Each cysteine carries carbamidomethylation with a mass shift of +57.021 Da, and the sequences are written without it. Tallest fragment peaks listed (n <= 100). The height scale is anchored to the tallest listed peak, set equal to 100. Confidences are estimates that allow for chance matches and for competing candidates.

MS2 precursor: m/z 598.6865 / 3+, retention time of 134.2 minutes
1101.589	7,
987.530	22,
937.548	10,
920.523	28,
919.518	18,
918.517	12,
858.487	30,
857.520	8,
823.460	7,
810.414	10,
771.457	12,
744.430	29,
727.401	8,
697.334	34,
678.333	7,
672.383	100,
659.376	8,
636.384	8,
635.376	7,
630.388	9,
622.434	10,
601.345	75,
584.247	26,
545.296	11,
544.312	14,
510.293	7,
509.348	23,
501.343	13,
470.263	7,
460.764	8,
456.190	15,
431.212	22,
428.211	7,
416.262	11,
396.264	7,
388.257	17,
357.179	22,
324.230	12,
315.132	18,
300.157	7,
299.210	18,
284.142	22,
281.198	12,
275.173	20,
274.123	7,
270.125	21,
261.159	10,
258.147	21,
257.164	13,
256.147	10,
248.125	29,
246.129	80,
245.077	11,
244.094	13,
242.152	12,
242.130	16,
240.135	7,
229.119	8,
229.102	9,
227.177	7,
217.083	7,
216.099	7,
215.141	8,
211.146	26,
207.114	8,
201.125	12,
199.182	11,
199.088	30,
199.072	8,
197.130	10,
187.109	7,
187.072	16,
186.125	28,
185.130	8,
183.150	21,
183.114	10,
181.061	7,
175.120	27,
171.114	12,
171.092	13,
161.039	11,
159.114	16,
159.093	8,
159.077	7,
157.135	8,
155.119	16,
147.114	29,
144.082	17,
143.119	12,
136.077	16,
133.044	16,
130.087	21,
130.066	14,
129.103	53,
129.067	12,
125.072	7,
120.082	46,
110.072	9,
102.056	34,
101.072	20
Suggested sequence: GKIPIIADELNELIQK
Match confidence: high
Modified residues: none | Monoisotopic mass: 1793.0299 Da | Precursor error: +4.4 ppm | Bond coverage: 13 of 15 | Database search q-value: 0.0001 | Protein match: Glutamate pyruvate transaminase (ALT1, A0A1D8PJP4) | Location: 53-68 | Protein's organism: Candida albicans | Order not fixed by the main ion series: G1-K2, D8-E9
Labelled peaks: 101.072 = Imm-Q | 102.056 = Imm-E | 129.103 = y1-18 | 130.087 = y1-17 | 147.114 = y1 | 186.125 = b2 | 257.164 = y2-18 | 258.147 = y2-17 | 275.173 = y2 | 281.198 = b3-18 | 299.210 = b3 | 300.157 = internal-IAD | 324.230 = internal-IPI | 357.179 = internal-ELN | 388.257 = y3 | 396.264 = b4 | 460.764 = b9-17^2+ | 470.263 = internal-LNEL | 501.343 = y4 | 509.348 = b5 | 510.293 = internal-PIIAD | 622.434 = b6 | 630.388 = y5 | 727.401 = y6-17 | 744.430 = y6 | 857.520 = y7 | 920.523 = b9-17 | 937.548 = b9 | 1101.589 = y9

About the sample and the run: Taxonomy: Candida albicans. The sample: material: isolated mitochondria; extract: FASP trypsin digest. The digesting enzyme was trypsin. Run on LTQ Orbitrap Elite, fragmented with HCD.